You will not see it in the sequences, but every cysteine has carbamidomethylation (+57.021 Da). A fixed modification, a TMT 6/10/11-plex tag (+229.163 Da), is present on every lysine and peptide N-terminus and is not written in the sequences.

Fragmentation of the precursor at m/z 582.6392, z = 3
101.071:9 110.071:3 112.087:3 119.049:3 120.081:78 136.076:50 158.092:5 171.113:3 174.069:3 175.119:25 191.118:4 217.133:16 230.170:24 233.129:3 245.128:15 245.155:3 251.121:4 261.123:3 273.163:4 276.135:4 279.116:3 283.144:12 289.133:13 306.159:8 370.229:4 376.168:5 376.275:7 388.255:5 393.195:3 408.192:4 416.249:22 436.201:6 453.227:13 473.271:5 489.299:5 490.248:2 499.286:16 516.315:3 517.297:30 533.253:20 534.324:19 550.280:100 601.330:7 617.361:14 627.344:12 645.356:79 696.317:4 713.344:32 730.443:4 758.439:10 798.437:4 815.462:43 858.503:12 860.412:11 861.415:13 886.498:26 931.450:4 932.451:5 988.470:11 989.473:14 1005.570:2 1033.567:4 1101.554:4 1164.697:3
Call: WTQLGAFYPFMR (prob. 0.99)
Molecular formula: C82[13C]4H121N18[15N]O18S
Bonds covered: 11 of 11
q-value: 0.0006
Species: Homo sapiens
Stretches of unproven order: none
Marked peaks: 101.071 is immonium Q, 112.087 is immonium R-NH3, 120.081 is immonium F, 136.076 is immonium Y, 158.092 is y1-NH3, 171.113 is internal LG, 175.119 is y1, 217.133 is internal PF-CO, 230.170 is tag ion, 233.129 is internal YP-CO, 245.128 is internal PF, 251.121 is internal FM-CO, 261.123 is internal YP, 276.135 is internal GAF, 279.116 is internal FM, 289.133 is y2-NH3, 306.159 is y2, 376.168 is internal PFM, 388.255 is a1, 408.192 is internal FYP, 416.249 is b1, 436.201 is y3-NH3, 453.227 is y3, 489.299 is a2, 499.286 is b2-H2O, 517.297 is b2, 533.253 is y4-NH3, 550.280 is y4, 617.361 is a3, 627.344 is b3-H2O, 645.356 is b3, 696.317 is y5-NH3, 713.344 is y5, 730.443 is a4, 758.439 is b4, 798.437 is b5-NH3, 815.462 is b5, 858.503 is a6, 860.412 is y6, 886.498 is b6, 931.450 is y7, 988.470 is y8, 1005.570 is a7, 1033.567 is b7, 1101.554 is y9

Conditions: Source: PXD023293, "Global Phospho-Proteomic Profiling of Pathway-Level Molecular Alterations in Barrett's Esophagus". Sample species: Homo sapiens. Conditions of this sample: material: esophageal biopsy; multiplexed: Barrett's esophagus, paired adjacent normal and non-Barrett's control biopsies. Cleavage enzyme: trypsin. Data were collected on Q Exactive HF-X. Where isotope peaks gave a fragment's charge, it was converted to its singly charged m/z.